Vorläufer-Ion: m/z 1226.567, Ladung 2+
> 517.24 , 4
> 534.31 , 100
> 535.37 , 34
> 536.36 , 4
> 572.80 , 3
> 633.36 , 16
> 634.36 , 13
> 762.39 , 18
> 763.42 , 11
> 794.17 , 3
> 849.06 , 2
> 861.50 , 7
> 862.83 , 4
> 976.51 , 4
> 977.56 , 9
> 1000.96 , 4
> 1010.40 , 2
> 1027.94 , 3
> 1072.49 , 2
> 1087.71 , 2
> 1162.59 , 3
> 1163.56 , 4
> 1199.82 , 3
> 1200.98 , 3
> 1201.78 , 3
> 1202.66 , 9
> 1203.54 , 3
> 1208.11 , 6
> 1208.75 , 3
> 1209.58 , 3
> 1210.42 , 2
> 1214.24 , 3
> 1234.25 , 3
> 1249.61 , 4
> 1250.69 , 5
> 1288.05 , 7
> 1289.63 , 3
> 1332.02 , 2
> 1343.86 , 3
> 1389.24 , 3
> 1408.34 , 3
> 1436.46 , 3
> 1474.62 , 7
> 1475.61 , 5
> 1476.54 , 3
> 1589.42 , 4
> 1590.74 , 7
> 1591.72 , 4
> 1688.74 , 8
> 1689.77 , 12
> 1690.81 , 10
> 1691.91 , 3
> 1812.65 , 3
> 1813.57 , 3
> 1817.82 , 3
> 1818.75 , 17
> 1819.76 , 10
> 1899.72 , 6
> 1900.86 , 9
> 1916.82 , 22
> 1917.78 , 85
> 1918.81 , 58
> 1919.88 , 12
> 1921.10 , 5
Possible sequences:
* ALVLELCCNDESGEDVEVPYVR | 90%
Formula: C104H166N26O38S2
Matched intensity: 36%
Source protein: Ubiquitin-like modifier-activating enzyme 1 (Uba1, Q02053)
Stretches of unproven order: A1-E11, G13-E14, P19-R22
Annotation: 517.24 [y4-NH3+], 534.31 [y4+], 535.37 [y4+ iso1], 633.36 [y5+], 762.39 [y6+], 763.42 [y6+ iso1], 861.50 [y7+], 976.51 [y8+], 1162.59 [y10+], 1203.54 [b11+], 1249.61 [y11+], 1590.74 [y14-NH3+], 1900.86 [b18-H2O+]

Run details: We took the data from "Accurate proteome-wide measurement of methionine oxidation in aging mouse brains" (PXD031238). Sample organism: Mus musculus. Sample details: strain: C57BL/6; material: brain cortex. The peptides result from digestion with trypsin. Instrument: Orbitrap Fusion Lumos, CID. Fragment tolerance: 0.5 m/z.